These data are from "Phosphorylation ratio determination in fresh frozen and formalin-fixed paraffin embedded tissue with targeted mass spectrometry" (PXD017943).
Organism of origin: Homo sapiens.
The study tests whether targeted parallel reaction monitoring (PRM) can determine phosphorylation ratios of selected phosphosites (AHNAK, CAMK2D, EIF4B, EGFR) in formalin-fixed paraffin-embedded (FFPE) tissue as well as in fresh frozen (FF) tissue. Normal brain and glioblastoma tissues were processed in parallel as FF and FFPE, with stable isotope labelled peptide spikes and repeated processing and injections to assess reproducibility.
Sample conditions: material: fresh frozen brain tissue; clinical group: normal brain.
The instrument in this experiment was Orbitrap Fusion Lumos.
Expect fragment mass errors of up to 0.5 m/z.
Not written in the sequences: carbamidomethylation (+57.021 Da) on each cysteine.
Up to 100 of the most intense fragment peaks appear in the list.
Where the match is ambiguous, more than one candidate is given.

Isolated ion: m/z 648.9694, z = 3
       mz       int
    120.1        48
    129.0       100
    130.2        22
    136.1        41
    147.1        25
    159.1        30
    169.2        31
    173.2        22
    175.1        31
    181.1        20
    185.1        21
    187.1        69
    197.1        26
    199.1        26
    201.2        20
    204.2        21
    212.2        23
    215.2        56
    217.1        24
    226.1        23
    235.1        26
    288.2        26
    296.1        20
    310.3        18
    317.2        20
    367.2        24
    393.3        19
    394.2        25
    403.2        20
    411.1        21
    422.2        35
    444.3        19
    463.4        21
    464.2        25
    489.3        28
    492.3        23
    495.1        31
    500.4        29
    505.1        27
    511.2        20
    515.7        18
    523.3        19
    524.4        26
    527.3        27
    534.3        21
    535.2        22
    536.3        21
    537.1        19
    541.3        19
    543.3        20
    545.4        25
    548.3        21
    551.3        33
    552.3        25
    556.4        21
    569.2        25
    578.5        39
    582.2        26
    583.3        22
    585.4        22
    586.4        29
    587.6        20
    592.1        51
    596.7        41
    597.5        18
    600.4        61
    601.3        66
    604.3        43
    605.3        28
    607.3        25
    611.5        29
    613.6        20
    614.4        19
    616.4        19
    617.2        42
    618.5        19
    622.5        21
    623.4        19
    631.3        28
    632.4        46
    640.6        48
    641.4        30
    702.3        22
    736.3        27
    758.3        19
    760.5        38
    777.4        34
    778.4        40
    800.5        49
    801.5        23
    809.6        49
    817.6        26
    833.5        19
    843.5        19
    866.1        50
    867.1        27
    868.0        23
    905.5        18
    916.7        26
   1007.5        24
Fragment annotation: 147.1 (y(1)) | 204.2 (y(2)) | 317.2 (y(3)) | 489.3 (y(5)) | 604.3 (y(6)) | 800.5 (y(8)) | 809.6 (y(15)++) | 866.1 (y(16)++) | 916.7 (y(17)++) | 215.2 (b(2)) | 601.3 (b(6)) | 129.0 (y(1)-H2O) | 760.5 (y(15)-H3PO4++) | 197.1 (b(2)-H2O) | 524.4 (b(10)-H3PO4++) | 187.1 (a(2)) | 801.5 (y(8) 13C)
Best candidate: LTLSEGHPET[Phospho]PVDGDLGK
Confidence in the match: 90%
Also possible: LTLS[Phospho]EGHPETPVDGDLGK (confidence 10%)
Error: -0.7 ppm | Explained intensity: 25% | Source protein: Protein prune homolog 2 (PRUNE2, Q8WUY3) | Neutral mass: 1943.886 Da | Stretches of unproven order: S4-G6, H7-T10, P11-V12, G14-D15